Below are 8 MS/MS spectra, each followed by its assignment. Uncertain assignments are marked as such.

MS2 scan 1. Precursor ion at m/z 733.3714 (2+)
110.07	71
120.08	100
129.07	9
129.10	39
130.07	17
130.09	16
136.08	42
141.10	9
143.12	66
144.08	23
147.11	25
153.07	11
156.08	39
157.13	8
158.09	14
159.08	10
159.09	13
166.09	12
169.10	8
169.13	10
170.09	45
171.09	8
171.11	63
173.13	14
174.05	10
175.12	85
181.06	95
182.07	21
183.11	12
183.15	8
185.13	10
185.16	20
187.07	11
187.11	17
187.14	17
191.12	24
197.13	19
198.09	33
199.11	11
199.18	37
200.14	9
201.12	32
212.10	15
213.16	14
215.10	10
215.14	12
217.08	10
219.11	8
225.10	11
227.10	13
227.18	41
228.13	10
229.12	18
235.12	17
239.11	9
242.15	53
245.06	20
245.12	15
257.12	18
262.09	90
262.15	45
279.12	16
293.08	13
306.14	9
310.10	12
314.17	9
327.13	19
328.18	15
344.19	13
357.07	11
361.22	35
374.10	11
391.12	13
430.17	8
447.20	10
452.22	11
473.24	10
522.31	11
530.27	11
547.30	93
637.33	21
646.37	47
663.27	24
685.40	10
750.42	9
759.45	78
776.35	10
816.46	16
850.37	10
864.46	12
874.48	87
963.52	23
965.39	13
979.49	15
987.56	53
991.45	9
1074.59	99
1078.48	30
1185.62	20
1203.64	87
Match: NM[Oxidation]ESLDLVWVSR selected as M+1
Reliability: 90%
Assignments:
158.09 y1-NH3
159.09 immonium W
175.12 y1
198.09 b2-CH4SO
245.06 b2-NH3
245.12 y2-NH3
262.09 b2
262.15 y2
327.13 b3-CH4SO
328.18 internal-DLV
344.19 y3-NH3
361.22 y3
374.10 b3-NH3
391.12 b3
530.27 y4-NH3
547.30 y4
646.37 y5
759.45 y6
874.48 y7
987.56 y8
1074.59 y9
1185.62 y10-H2O
1203.64 y10

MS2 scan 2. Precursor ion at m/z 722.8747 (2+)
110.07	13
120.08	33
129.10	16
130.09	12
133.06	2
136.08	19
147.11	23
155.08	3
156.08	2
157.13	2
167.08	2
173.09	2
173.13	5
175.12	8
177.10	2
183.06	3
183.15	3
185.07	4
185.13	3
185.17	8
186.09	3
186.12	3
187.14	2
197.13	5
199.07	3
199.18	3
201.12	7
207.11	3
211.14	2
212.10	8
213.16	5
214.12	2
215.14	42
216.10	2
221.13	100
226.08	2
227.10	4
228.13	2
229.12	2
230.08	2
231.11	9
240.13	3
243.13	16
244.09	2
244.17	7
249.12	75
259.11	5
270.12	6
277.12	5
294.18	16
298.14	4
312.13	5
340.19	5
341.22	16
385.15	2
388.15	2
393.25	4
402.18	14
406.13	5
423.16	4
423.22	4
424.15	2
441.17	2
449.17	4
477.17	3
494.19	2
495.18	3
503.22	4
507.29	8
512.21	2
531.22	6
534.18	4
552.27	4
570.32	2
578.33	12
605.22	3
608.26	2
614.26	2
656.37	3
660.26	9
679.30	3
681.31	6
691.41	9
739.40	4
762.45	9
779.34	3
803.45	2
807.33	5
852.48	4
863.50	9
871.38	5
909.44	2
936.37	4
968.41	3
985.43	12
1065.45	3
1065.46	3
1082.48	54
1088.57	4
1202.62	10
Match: LEND[Dehydrated]GATALANVFK
Reliability: 85%
Assignments:
120.08 immonium F
129.10 y1-H2O
130.09 y1-NH3
147.11 y1
215.14 a2
226.08 internal-D[Dehydrated]GA
243.13 b2
294.18 y2
393.25 y3
507.29 y4
578.33 y5
691.41 y6
762.45 y7
863.50 y8
1088.57 y11
1202.62 y12

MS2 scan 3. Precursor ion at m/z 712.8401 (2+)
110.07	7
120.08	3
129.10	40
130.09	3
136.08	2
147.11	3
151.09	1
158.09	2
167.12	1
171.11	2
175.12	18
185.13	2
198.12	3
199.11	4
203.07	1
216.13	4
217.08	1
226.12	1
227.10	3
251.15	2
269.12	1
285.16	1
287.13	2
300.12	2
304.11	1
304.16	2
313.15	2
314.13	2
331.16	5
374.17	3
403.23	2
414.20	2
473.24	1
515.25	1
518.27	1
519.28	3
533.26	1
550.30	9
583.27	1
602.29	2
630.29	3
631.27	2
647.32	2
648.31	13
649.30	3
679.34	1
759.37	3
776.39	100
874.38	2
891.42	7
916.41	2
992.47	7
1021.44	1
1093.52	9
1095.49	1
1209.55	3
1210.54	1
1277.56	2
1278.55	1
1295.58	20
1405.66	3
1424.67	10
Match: KSDTTDPEFVER selected as M+1
Reliability: 99%
Assignments:
120.08 immonium F
158.09 y1-NH3
175.12 y1
198.12 b2-H2O
199.11 b2-NH3
203.07 internal-SD
216.13 b2
217.08 internal-DT
227.10 internal-PE
287.13 y2-NH3
304.11 internal-SDT
304.16 y2
313.15 b3-H2O
314.13 b3-NH3
331.16 b3
374.17 internal-PEF
403.23 y3
414.20 b4-H2O
473.24 internal-PEFV
515.25 b5-H2O
533.26 b5
550.30 y4
679.34 y5
759.37 y6-NH3
776.39 y6
874.38 b8
891.42 y7
992.47 y8
1021.44 b9
1093.52 y9
1277.56 y11-H2O
1278.55 y11-NH3
1295.58 y11

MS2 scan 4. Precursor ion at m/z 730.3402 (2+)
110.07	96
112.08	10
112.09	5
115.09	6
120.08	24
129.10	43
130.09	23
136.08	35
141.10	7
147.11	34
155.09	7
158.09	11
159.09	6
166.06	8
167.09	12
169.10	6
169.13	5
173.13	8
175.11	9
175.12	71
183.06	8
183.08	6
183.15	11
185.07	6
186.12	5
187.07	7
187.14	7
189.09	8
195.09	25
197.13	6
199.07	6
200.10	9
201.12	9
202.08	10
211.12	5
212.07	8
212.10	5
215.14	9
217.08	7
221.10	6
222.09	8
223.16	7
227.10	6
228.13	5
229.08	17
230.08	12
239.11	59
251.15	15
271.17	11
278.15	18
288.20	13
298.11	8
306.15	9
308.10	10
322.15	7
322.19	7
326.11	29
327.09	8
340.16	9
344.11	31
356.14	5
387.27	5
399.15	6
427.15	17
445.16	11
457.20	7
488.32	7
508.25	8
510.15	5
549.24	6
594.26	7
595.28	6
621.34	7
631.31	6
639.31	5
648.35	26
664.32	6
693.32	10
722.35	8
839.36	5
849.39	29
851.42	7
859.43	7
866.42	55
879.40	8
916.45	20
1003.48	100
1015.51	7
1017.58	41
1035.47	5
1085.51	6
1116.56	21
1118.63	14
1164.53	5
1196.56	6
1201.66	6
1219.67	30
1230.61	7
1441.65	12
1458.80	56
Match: [Formyl]-EADTVGHTLTEMK
Reliability: 80%
Assignments:
110.07 immonium H
129.10 y1-H2O
130.09 y1-NH3
147.11 y1
229.08 b2
278.15 y2
344.11 b3
427.15 b4-H2O
445.16 b4
508.25 y4
621.34 y5
839.36 b8
859.43 y7
916.45 y8
1015.51 y9
1035.47 b10-H2O
1116.56 y10
1164.53 b11-H2O

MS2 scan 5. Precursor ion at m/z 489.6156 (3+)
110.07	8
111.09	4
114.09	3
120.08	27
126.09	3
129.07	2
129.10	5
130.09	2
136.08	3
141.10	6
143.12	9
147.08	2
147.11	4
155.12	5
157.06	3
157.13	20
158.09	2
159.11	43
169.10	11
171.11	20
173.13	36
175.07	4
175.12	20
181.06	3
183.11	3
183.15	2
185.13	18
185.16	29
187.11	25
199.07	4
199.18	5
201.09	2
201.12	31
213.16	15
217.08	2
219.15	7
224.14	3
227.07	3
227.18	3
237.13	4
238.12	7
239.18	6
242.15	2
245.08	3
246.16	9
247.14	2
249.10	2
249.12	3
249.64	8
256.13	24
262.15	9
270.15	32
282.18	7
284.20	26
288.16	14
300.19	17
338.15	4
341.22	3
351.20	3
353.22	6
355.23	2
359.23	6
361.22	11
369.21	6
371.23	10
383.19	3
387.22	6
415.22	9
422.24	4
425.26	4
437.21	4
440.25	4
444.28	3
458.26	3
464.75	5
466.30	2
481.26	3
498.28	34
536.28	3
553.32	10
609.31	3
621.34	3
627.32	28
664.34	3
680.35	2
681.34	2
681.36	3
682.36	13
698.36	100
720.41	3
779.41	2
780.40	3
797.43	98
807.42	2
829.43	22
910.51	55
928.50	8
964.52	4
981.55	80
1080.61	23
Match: VSSLVALVAEHVSR
Reliability: 99%
Assignments:
110.07 immonium H
143.12 internal-VA-CO
147.08 internal-SS-CO
157.06 internal-SS-H2O
157.13 internal-AL-CO
158.09 y1-NH3
159.11 a2
169.10 b2-H2O
171.11 internal-VA
173.13 internal-SL-CO
175.07 internal-SS
175.12 y1
183.11 internal-SL-H2O
185.13 internal-AL
185.16 internal-LV-CO
187.11 b2
201.09 internal-AE
201.12 internal-SL
213.16 internal-LV
237.13 internal-HV
249.64 y4(2+)
256.13 b3-H2O
262.15 y2
270.15 internal-SSL-H2O
282.18 internal-SLV-H2O
284.20 internal-LVA
288.16 internal-SSL
300.19 internal-SLV
338.15 internal-AEH
355.23 internal-ALVA
359.23 a4
361.22 y3
369.21 b4-H2O
371.23 internal-SLVA
387.22 b4
437.21 internal-VAEH
481.26 y4-NH3
498.28 y4
609.31 y5-H2O
627.32 y5
680.35 y6-H2O
681.34 y6-NH3
698.36 y6
779.41 y7-H2O
780.40 y7-NH3
797.43 y7
910.51 y8
964.52 y9-NH3
981.55 y9
1080.61 y10

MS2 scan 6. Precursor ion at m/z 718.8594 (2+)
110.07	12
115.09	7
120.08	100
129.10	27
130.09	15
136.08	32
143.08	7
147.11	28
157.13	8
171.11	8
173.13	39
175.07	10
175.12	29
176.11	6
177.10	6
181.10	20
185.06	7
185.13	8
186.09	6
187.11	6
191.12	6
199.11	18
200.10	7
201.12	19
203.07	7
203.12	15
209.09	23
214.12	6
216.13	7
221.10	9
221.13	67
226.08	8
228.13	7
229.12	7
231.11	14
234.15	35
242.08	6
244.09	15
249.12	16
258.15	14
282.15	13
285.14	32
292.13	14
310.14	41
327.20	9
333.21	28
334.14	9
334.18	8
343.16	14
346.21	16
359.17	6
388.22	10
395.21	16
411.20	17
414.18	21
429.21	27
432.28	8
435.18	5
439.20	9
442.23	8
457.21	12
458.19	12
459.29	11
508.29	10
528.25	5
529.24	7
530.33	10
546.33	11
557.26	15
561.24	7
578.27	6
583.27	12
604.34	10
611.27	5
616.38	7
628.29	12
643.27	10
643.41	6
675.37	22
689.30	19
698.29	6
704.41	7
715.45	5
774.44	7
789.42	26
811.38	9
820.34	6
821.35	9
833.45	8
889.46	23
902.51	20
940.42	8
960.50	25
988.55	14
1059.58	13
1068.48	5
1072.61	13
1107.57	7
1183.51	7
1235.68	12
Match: EPTFADVENVVSK selected as M+2
Reliability: 99%
Assignments:
120.08 immonium F
129.10 y1-H2O
130.09 y1-NH3
147.11 y1
199.11 a2
209.09 b2-H2O
216.13 y2-H2O
234.15 y2
310.14 b3-H2O
333.21 y3
334.14 internal-FAD
343.16 internal-VEN
432.28 y4
435.18 internal-TFAD
442.23 internal-VENV
457.21 b4-H2O
458.19 internal-DVEN
528.25 b5-H2O
546.33 y5
643.27 b6-H2O
675.37 y6
774.44 y7
889.46 y8
960.50 y9
1107.57 y10

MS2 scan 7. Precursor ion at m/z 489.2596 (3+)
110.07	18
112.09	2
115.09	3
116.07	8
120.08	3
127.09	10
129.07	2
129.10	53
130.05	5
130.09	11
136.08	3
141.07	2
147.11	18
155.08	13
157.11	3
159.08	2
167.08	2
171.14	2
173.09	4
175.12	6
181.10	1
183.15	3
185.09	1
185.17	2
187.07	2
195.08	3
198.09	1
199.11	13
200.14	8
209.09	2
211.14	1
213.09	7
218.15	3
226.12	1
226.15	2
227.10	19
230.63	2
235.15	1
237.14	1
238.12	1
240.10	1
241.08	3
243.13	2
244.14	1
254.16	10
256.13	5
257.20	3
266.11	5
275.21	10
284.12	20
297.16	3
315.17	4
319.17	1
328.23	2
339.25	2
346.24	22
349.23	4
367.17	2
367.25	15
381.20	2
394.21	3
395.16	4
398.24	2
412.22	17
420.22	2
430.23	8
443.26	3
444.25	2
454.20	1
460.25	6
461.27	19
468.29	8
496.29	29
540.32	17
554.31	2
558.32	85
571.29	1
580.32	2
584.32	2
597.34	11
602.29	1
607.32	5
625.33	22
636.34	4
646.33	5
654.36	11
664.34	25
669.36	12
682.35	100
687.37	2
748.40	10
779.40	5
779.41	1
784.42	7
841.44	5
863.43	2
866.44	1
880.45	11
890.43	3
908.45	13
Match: RPLEEGPEPN[Deamidated]AKK
Reliability: 99%
Assignments:
112.09 immonium R-NH3
127.09 internal-GP-CO
129.10 y1-H2O
130.09 y1-NH3
147.11 y1
155.08 internal-GP
159.08 internal-EG-CO
175.12 b3-H2O(2+)
183.15 internal-PL-CO
185.09 internal-PN[Deamidated]-CO
187.07 internal-EG
199.11 internal-PE-CO
200.14 internal-AK
209.09 internal-PE-H2O
211.14 internal-PL
213.09 internal-PN[Deamidated]
227.10 internal-PE
237.14 b2-NH3
243.13 internal-LE
254.16 b2
257.20 y2-H2O
275.21 y2
284.12 internal-EGP
315.17 internal-N[Deamidated]AK
328.23 y3-H2O
339.25 a3
346.24 y3
349.23 b3-H2O
367.25 b3
381.20 b7-H2O(2+)
412.22 y8-H2O(2+)
443.26 y4-H2O
444.25 y4-NH3
461.27 y4
468.29 a4
496.29 b4
558.32 y5
597.34 a5
607.32 b5-H2O
625.33 b5
646.33 y12-H2O(2+)
654.36 a6
664.34 b6-H2O
669.36 y6-H2O
682.35 b6
687.37 y6
779.40 b7
784.42 y7
841.44 y8
880.45 a8
890.43 b8-H2O
908.45 b8

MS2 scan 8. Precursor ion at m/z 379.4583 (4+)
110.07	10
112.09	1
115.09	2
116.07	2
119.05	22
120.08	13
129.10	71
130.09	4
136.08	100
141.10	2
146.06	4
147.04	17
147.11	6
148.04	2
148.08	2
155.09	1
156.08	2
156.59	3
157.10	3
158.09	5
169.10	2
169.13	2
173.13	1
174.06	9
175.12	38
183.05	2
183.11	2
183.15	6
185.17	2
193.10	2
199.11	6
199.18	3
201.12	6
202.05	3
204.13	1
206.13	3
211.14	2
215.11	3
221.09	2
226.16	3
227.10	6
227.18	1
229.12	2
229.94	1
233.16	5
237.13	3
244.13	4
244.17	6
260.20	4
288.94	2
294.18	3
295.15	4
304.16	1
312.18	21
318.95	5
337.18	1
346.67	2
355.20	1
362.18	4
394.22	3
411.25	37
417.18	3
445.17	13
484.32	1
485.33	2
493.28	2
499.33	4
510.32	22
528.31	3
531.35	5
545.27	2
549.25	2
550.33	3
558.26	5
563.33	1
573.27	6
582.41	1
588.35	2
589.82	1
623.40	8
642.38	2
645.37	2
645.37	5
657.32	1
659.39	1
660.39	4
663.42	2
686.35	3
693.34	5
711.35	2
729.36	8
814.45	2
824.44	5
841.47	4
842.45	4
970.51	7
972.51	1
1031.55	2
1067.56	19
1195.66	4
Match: YGVKPEW[Dioxidation]LVVHR
Reliability: 90%
Assignments:
110.07 immonium H
112.09 immonium R-NH3
129.10 internal-GV-CO
136.08 immonium Y
156.59 y2(2+)
157.10 internal-GV
158.09 y1-NH3
175.12 y1
193.10 a2
199.11 internal-PE-CO
206.13 y3(2+)
221.09 b2
226.16 internal-KP
227.10 internal-PE
237.13 internal-VH
295.15 y2-NH3
312.18 y2
355.20 internal-KPE
394.22 y3-NH3
411.25 y3
445.17 internal-PEW[Dioxidation]
510.32 y4
558.26 internal-PEW[Dioxidation]L
573.27 internal-KPEW[Dioxidation]
589.82 y9-NH3(2+)
623.40 y5
657.32 b6-NH3
824.44 y6-NH3
841.47 y6
970.51 y7
1067.56 y8
1195.66 y9

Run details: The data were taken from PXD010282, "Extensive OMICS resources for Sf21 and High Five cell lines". The study covers Spodoptera frugiperda and Trichoplusia ni. Proteins were cut into peptides with trypsin. Peaks come from MaxQuant's processed lists, in which most multiply charged fragments are given as 1+.